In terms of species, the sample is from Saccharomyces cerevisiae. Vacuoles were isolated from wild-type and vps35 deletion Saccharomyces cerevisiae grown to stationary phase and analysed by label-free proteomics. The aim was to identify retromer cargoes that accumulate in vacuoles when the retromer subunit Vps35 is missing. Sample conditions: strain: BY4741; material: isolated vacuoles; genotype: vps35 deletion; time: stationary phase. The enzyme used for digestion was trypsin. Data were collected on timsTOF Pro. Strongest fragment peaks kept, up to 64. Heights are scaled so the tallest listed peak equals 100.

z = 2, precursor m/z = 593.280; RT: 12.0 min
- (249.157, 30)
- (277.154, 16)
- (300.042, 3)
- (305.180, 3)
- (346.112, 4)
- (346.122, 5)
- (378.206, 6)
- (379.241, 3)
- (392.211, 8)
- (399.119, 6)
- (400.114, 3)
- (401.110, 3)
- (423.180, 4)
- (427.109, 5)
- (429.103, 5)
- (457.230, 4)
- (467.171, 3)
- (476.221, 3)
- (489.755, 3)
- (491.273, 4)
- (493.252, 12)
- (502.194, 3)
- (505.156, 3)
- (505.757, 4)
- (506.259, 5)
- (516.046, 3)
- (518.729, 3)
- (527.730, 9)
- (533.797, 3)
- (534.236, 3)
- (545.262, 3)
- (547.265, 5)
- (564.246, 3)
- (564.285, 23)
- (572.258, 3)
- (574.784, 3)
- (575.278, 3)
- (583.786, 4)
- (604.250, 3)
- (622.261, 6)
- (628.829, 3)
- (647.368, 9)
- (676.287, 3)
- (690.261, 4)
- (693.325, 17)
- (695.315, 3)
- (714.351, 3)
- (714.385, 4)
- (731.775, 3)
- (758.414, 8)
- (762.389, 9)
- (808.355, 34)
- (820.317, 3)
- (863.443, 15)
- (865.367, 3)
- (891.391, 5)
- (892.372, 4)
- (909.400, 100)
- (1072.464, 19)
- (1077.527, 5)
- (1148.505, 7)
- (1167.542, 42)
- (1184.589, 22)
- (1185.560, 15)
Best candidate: LYTDEANGFR
Probability correct: 0.99
Theoretical neutral mass: 1184.5462 Da; Explained intensity: 53%; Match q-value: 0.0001; From protein: Protein transport protein SBH2 (SBH2, P52871); Taxon: Saccharomyces cerevisiae
Marked peaks: a2 at 249.157, b2 at 277.154, int. TDE at 346.122, b3 at 378.206, y4-NH3 at 476.221, y4 at 493.252, y9-H2O++ at 527.730, y5-NH3 at 547.265, y5 at 564.285, b5-H2O at 604.250, b5 at 622.261, y6 at 693.325, y7 at 808.355, y8-H2O at 891.391, y8-NH3 at 892.372, y8 at 909.400, y9 at 1072.464
Likely co-fragmented peptide: SSFTDGVVSTGK, 2+, precursor 592.79. Ions: y3 at 305.180, y4 at 392.211, y7 at 647.368, y9 at 863.443